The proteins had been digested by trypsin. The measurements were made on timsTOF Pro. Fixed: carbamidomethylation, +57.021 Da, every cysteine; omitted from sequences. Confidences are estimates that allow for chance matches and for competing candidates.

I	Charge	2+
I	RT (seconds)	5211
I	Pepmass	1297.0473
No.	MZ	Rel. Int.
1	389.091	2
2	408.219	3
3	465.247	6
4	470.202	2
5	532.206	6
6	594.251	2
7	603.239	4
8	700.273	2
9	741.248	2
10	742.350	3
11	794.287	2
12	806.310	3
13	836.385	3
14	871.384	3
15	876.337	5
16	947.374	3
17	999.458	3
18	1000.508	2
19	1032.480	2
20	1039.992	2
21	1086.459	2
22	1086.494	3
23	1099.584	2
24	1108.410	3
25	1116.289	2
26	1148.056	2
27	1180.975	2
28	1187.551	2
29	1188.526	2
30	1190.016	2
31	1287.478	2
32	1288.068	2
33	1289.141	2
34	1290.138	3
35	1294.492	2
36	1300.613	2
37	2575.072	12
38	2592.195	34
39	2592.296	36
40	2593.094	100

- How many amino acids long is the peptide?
  Length: 23 residues.

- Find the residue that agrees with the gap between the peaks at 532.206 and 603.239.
  Measured gap 71.033 versus residue mass 71.037: a match to alanine (A).

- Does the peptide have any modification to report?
  No reportable modification.

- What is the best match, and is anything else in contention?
  1) DTEWADSAACWLTSQENYGGGFK - 99%

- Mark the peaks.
  408.22 y4 | 465.25 y5 | 742.35 y7 | 871.38 y8 | 999.46 y9 | 1086.49 y10 | 1187.55 y11 | 1300.61 y12 | 532.21 b4 | 603.24 b5 | 876.34 b8 | 947.37 b9 | 1288.07 parent-H2O++ | 2593.09 parent

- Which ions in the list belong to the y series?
  y4, y5, y7, y8, y9, y10, y11 and y12.

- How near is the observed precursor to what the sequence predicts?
  From the calculated m/z, 1297.0504, an error of -2.4 ppm follows.

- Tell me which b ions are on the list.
  b4, b5, b8 and b9.